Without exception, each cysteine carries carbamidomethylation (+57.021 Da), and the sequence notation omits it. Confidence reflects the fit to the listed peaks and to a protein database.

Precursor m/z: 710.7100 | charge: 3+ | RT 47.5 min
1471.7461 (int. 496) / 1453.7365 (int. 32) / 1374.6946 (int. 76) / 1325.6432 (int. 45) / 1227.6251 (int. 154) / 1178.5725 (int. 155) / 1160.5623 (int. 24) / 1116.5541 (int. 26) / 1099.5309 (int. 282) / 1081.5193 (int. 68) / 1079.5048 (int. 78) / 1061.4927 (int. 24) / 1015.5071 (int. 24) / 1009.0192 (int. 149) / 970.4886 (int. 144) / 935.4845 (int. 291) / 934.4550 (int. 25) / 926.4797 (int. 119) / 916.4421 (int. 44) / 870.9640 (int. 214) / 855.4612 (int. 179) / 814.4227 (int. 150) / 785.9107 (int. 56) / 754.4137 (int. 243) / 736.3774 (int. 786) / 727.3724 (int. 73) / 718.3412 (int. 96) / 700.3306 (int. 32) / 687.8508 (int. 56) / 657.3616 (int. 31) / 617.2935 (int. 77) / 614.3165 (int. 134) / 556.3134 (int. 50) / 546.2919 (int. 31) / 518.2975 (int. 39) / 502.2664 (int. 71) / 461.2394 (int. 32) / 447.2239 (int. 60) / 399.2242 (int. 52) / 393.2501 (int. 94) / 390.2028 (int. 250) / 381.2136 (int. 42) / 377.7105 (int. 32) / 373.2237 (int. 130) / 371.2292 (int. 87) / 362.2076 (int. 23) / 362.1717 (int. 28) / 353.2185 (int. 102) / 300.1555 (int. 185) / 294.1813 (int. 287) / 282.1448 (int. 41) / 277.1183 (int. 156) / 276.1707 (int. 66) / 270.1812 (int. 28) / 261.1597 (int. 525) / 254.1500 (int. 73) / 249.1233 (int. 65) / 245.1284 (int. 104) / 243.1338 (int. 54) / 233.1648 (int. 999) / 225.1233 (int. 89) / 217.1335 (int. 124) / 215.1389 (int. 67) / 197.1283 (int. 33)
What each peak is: 294.1813: y2, 393.2501: y3, 197.1283: y3²⁺, 556.3134: y4, 657.3616: y5, 754.4137: y6, 377.7105: y6²⁺, 855.4612: y7, 970.4886: y8, 1099.5309: y9, 1227.6251: y10, 614.3165: y10²⁺, 1374.6946: y11, 687.8508: y11²⁺, 1471.7461: y12, 736.3774: y12²⁺, 785.9107: y13²⁺, 814.4227: y14²⁺, 870.9640: y15²⁺, 935.4845: y16²⁺, 1009.0192: y17²⁺, 261.1597: b2, 390.2028: b3, 276.1707: y2-H2O, 1081.5193: y9-H2O, 1453.7365: y12-H2O, 727.3724: y12-H2O²⁺, 926.4797: y16-H2O²⁺, 233.1648: a2, 362.2076: a3, 215.1389: internal EL-CO, 217.1335: internal PF-CO, 225.1233: internal EL-H2O, 243.1338: internal EL, 245.1284: internal PF, 249.1233: internal FE-CO, 254.1500: internal GVP, 270.1812: internal LGV, 277.1183: internal FE, 282.1448: internal ELG-H2O, 300.1555: internal ELG, 362.1717: internal PTY, 373.2237: internal PFK, 399.2242: internal ELGV, 447.2239: internal FELG, 461.2394: internal PTYV, 502.2664: internal PFKE, 617.2935: internal PFKED, 718.3412: internal PFKEDT
Suggested sequence: LFELGVPFKEDTPTYVFK
Conf.: very high
Next best: none in contention
Error: -0.2 ppm
Share of listed intensity explained: 91%
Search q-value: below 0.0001
Order not shown by the fragments: F17-K18

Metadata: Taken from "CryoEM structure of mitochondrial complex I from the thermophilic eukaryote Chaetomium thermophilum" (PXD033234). This one is from Thermochaetoides thermophila. Mitochondrial complex I was purified from the thermophilic fungus Chaetomium thermophilum for a cryo-EM structure study. A single proteomic run checks the protein composition of the purified complex. Enzyme: trypsin. Spectra from Orbitrap Fusion Lumos, fragmentation method HCD.